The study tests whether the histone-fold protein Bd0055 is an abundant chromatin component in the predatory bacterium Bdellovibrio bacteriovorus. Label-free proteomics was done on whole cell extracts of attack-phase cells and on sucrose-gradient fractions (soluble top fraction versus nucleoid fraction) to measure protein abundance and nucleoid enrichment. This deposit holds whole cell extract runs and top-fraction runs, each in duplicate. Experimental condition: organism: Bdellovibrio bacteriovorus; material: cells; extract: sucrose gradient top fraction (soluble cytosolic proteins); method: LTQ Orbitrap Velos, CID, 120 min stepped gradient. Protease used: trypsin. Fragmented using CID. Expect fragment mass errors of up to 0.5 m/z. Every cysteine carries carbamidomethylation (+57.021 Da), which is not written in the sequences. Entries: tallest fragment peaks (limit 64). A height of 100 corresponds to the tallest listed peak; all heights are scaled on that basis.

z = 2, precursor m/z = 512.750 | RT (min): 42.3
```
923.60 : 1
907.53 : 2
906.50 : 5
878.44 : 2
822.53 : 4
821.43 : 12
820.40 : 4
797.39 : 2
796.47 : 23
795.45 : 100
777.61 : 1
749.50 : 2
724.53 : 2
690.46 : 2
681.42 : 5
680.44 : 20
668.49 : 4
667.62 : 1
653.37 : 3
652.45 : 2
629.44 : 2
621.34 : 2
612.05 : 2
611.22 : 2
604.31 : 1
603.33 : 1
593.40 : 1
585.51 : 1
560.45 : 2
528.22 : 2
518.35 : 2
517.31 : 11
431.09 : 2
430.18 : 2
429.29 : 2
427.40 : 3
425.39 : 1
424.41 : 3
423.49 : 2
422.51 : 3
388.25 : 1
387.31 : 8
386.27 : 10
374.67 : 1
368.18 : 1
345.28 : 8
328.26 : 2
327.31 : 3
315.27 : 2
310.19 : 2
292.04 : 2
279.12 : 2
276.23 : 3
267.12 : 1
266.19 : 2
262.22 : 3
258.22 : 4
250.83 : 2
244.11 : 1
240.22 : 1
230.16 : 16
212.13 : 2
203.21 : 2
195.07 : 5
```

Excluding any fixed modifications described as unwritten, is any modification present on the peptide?
No, there is none to report.

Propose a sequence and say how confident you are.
{"TQDYIQEK": "near certain, 99%"}

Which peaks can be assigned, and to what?
  212.13 b2-H2O+
  230.16 b2+
  258.22 y2-H2O+
  276.23 y2+
  327.31 b3-H2O+
  345.28 b3+
  386.27 y3-H2O+
  517.31 y4+
  518.35 y4+ iso1
  621.34 b5+
  680.44 y5+
  681.42 y5+ iso1
  795.45 y6+
  796.47 y6+ iso1
  906.50 y7-NH3+
  907.53 y7-NH3+ iso1

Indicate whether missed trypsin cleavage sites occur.
No missed sites.

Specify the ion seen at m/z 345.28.
That's b3+ at m/z 345.28, in other words the first 3 residues (TQD), charge 1+.